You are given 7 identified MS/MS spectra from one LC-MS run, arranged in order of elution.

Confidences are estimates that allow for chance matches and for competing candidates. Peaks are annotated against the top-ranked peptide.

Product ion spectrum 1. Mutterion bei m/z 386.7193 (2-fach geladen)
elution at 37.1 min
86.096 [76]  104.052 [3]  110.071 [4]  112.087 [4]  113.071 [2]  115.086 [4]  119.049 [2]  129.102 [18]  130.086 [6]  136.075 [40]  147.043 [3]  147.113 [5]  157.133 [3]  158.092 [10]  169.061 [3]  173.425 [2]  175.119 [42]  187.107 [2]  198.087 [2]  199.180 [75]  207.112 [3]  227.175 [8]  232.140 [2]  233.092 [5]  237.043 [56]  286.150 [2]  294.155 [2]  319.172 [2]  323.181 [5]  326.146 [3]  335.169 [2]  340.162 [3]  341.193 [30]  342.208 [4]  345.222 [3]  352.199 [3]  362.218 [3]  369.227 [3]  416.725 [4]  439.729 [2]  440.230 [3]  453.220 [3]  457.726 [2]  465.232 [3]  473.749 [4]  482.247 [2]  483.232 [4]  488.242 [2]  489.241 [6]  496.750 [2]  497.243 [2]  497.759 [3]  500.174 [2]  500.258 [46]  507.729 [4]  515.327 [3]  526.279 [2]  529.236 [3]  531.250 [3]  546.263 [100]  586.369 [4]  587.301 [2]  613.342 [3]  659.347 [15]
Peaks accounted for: 86.096 -> imm. L/I, 112.087 -> imm. R-NH3, 158.092 -> y1-NH3, 175.119 -> y1, 199.180 -> a2, 227.175 -> b2, 232.140 -> y2, 489.241 -> y5, 529.236 -> y6-NH3, 546.263 -> y6, 659.347 -> y7
Proposed peptide: LLGEAGGR
Match confidence: probable
Alternative assignments: n/a
PTMs: none
Precursor mass error: +0.2 ppm
Bonds covered: 5 of 7
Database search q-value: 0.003
Taxon: [Clostridium] asparagiforme

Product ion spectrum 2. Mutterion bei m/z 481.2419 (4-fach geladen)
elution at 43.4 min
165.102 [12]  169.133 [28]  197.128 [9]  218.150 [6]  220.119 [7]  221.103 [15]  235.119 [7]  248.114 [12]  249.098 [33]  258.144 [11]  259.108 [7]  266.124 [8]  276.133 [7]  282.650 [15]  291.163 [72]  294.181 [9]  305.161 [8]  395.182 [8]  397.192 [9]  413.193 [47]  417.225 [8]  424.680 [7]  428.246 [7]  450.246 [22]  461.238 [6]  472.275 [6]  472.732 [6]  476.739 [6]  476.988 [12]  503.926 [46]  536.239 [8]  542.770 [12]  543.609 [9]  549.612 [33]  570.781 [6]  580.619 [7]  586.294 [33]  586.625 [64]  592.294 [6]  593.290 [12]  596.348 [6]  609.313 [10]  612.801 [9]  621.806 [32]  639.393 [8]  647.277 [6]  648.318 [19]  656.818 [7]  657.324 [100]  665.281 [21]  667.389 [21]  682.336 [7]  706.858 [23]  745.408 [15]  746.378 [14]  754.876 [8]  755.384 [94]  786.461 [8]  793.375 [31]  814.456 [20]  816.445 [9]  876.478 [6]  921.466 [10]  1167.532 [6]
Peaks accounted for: 169.133 -> internal PV-CO, 197.128 -> internal PV, 235.119 -> internal HP, 258.144 -> y2-H2O, 259.108 -> b2-NH3, 266.124 -> internal QH, 276.133 -> b2, 305.161 -> b5^2, 395.182 -> b3-H2O, 397.192 -> y6^2, 413.193 -> b3, 461.238 -> y7^2, 476.739 -> precursor-H2O^4, 476.988 -> precursor-NH3^4, 503.926 -> y13^3, 536.239 -> y4, 542.770 -> y8^2, 592.294 -> y15^3, 593.290 -> y9^2, 609.313 -> b5, 612.801 -> y10-H2O^2, 621.806 -> y10^2, 648.318 -> y11-H2O^2, 657.324 -> y11^2, 665.281 -> y5, 706.858 -> y12^2, 746.378 -> y13-H2O^2, 755.384 -> y13^2, 793.375 -> y6, 921.466 -> y7
Proposed peptide: FQHPVAGTYKKEC[+58.0055]VEK
Match confidence: probable
Alternative assignments: n/a

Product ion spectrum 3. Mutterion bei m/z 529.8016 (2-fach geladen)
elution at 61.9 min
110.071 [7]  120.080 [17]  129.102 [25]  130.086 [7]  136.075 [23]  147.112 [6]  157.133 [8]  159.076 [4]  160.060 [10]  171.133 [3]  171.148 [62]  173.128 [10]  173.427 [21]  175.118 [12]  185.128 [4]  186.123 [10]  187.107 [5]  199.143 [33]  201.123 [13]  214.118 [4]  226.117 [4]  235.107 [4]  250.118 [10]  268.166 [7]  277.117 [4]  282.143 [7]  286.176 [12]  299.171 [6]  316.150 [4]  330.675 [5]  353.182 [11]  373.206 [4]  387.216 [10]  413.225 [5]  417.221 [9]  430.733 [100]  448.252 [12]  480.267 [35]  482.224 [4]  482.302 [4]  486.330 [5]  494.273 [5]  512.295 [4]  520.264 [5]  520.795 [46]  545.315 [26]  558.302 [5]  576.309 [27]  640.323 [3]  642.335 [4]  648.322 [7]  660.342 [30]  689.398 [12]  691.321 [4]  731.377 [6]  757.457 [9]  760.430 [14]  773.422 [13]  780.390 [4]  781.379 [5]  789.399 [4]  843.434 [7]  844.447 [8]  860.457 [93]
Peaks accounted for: 175.118 -> y1, 282.143 -> b3-NH3, 299.171 -> b3, 353.182 -> b4-NH3, 448.252 -> y4, 520.795 -> precursor-H2O^2, 558.302 -> y5-H2O, 576.309 -> y5, 689.398 -> y6, 760.430 -> y7
Proposed peptide: QGLAIQSSVR
Match confidence: confident
Alternative assignments: n/a
PTMs: none
Precursor mass error: +0.6 ppm
Bonds covered: 5 of 9
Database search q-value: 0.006
Taxon: [Clostridium] asparagiforme

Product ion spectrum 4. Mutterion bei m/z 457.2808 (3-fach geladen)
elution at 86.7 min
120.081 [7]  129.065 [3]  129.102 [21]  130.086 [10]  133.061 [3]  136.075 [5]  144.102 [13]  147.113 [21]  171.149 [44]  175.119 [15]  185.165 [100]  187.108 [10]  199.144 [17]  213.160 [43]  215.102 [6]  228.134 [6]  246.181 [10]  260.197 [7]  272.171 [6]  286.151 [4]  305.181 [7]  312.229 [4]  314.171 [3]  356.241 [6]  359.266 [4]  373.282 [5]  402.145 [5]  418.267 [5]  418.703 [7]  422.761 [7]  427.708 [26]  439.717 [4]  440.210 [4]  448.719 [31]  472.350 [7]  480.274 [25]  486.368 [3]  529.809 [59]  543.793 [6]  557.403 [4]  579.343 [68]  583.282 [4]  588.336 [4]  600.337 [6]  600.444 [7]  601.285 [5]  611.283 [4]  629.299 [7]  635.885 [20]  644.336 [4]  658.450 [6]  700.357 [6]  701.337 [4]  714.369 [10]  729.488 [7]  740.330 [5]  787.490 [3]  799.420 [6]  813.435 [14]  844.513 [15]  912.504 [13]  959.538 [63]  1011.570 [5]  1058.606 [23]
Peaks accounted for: 129.102 -> y1-H2O, 130.086 -> y1-NH3, 147.113 -> y1, 171.149 -> internal VV-CO, 185.165 -> a2, 187.108 -> internal VD-CO, 199.144 -> internal VV, 213.160 -> b2, 215.102 -> internal VD, 246.181 -> y2, 312.229 -> b3, 314.171 -> internal VVD, 356.241 -> y6-H2O^2, 359.266 -> y3, 422.761 -> y7^2, 472.350 -> y4, 480.274 -> y8^2, 529.809 -> y9^2, 579.343 -> y10^2, 600.444 -> y5, 635.885 -> y11^2, 729.488 -> y6, 844.513 -> y7, 959.538 -> y8, 1011.570 -> b9, 1058.606 -> y9
Proposed peptide: VLVVDDEKLIVK
Match confidence: confident
Alternative assignments: n/a
PTMs: none
Precursor mass error: -1.6 ppm
Bonds covered: 11 of 11
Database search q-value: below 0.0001
Probably co-isolated: AGETAIIKL [z=2] - 129.065 -> b2, 260.197 -> y2, 373.282 -> y3, 486.368 -> y4, 557.403 -> y5, 658.450 -> y6, 787.490 -> y7

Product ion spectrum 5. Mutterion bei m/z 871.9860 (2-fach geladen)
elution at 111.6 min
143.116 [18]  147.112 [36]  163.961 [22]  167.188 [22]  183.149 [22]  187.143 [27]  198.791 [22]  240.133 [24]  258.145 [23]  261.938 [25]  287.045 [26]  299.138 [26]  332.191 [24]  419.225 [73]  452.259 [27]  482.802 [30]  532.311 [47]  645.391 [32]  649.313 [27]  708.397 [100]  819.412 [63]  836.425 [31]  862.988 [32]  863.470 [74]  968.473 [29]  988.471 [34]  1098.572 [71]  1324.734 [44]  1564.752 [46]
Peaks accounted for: 147.112 -> y1, 258.145 -> y2-NH3, 332.191 -> y3, 419.225 -> y4, 532.311 -> y5, 645.391 -> y6, 708.397 -> y13^2, 862.988 -> precursor-H2O^2, 863.470 -> precursor-NH3^2, 1098.572 -> b10, 1324.734 -> b12
Proposed peptide: VLDSAVRDLEIISGQK
Match confidence: probable
Alternative assignments: n/a
PTMs: none
Precursor mass error: +0.0 ppm
Bonds covered: 6 of 15
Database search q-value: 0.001
Taxon: Enterocloster citroniae

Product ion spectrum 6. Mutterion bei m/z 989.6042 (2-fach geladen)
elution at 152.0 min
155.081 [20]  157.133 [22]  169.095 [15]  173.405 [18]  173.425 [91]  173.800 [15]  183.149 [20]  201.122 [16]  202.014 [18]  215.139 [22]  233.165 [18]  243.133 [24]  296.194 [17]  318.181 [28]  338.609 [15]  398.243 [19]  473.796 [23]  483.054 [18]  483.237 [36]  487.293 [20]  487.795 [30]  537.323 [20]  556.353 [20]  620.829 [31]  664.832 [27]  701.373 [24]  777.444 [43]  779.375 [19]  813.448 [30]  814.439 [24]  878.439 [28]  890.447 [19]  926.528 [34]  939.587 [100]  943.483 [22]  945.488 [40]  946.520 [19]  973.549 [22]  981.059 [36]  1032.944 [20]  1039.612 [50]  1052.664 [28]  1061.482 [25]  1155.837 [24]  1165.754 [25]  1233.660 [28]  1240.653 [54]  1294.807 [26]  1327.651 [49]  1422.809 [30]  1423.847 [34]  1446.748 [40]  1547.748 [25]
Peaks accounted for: 556.353 -> b5, 813.448 -> b7, 926.528 -> b8, 939.587 -> y8, 1039.612 -> b9, 1052.664 -> y9, 1165.754 -> y10, 1294.807 -> y11
Proposed peptide: KISNIQEILPLLEQIVK
Match confidence: probable
Alternative assignments: n/a
PTMs: none
Precursor mass error: +3.3 ppm
Bonds covered: 5 of 16
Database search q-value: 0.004
Taxon: [Clostridium] asparagiforme

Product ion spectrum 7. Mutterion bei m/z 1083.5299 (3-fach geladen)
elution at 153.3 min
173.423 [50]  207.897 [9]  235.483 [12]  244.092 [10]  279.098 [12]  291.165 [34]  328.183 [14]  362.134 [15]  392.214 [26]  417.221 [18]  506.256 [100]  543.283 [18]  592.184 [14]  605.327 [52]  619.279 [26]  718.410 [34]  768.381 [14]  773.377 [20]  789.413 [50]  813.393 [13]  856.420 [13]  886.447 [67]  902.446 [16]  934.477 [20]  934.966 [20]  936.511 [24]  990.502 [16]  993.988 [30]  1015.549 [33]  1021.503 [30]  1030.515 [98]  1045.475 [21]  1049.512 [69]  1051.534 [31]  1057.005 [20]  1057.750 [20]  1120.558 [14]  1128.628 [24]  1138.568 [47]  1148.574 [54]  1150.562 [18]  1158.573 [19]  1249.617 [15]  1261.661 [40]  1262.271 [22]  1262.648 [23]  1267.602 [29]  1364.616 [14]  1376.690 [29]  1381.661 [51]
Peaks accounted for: 244.092 -> internal NE, 279.098 -> internal DY, 291.165 -> y3, 328.183 -> internal VID, 392.214 -> y4, 506.256 -> y5, 543.283 -> b5, 605.327 -> y6, 718.410 -> y7, 773.377 -> b7, 886.447 -> b8, 934.477 -> b16^2, 936.511 -> y9, 1049.512 -> b9, 1051.534 -> y10, 1120.558 -> y11-H2O, 1138.568 -> y11, 1148.574 -> b10, 1249.617 -> y12-H2O, 1261.661 -> b11, 1267.602 -> y12, 1364.616 -> y13-NH3, 1376.690 -> b12, 1381.661 -> y13
Proposed peptide: KADDLTELYVIDYTNLNESDFALVNTSGK
Match confidence: confident
Alternative assignments: n/a
PTMs: none
Precursor mass error: -2.9 ppm
Bonds covered: 17 of 28
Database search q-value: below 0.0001
Taxon: Enterocloster citroniae

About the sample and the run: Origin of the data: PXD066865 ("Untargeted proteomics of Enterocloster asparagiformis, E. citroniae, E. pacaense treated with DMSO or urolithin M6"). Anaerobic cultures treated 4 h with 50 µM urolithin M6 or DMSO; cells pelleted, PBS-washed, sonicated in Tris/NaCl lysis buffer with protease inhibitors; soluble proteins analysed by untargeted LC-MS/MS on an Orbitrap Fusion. The sample: material: cell lysate; treatment: vehicle (DMSO); time: 4 h. Digestion protease: trypsin. Mass spectrometer used: Orbitrap Fusion.